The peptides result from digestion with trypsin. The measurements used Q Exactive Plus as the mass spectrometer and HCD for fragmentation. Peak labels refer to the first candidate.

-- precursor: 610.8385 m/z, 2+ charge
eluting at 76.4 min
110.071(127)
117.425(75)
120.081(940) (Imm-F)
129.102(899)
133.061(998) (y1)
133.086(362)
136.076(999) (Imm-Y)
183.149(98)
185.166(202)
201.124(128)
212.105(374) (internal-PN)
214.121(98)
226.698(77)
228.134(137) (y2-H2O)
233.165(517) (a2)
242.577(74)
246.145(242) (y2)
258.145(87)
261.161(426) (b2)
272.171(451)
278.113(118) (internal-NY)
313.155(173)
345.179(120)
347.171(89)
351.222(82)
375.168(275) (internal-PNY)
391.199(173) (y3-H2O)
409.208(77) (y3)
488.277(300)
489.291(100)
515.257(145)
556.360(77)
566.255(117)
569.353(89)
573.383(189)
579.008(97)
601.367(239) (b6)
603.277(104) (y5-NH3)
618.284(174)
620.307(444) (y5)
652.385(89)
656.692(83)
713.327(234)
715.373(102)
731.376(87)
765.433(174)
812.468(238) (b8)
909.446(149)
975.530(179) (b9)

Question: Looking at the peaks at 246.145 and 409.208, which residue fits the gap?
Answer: For a gap of 163.063, the match is tyrosine (Y), with residue mass 163.063.

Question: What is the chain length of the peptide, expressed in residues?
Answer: It contains 11 residues.

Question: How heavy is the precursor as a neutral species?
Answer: 1219.662 Da, obtained as 2 × (m/z − 1.00728).

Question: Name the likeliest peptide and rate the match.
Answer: LFIGGLPNYLN
Match confidence: 99%

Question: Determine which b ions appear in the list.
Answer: b2, b6, b8 and b9.